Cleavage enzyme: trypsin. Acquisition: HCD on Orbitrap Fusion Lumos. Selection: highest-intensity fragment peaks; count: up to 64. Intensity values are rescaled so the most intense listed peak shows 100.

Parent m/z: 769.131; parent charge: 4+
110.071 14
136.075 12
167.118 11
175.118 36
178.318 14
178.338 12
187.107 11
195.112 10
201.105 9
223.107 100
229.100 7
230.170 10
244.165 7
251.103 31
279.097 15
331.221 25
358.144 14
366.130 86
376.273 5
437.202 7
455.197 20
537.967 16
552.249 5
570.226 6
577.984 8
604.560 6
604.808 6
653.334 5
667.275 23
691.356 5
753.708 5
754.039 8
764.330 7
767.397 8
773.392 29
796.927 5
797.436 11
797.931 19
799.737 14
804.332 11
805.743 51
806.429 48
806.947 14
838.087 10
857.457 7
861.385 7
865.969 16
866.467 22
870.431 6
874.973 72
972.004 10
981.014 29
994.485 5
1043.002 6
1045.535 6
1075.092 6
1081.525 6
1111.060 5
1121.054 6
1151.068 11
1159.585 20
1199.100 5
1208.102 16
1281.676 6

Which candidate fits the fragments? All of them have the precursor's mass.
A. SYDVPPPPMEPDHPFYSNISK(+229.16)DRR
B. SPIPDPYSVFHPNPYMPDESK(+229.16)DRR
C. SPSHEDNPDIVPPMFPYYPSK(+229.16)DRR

It's A: SYDVPPPPMEPDHPFYSNISK(+229.16)DRR.

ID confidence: very high, 99%
Assigned peaks:
- a2, 223.11
- b3, 366.13
- y12++, 874.97
- y18+++, 805.74
- y1, 175.12
- b2, 251.10
- y14++, 981.01
- y17+++, 773.39
- y2, 331.22
- internal-PPMEPD, 667.28
- y12-NH3++, 866.47
- y17++, 1159.59
- internal-PPME, 455.20
- y11-NH3++, 797.93
- y12-H2O++, 865.97
- y11+++, 537.97
- y18++, 1208.10
- internal-YD, 279.10
- internal-PME, 358.14
- immonium H, 110.07
- immonium Y, 136.08
- y11-H2O++, 797.44
- internal-PP-CO, 167.12
- y17-NH3++, 1151.07
- internal-PP, 195.11
- cleaved tag, 230.17
- y14-H2O++, 972.00
- y19+++, 838.09
- internal-PM-CO, 201.11
- internal-PM, 229.10
- y15++, 1045.54
- y20+++, 870.43
- internal-PMEPD, 570.23
- y18-H2O++, 1199.10
- y16++, 1111.06
- internal-PPPME, 552.25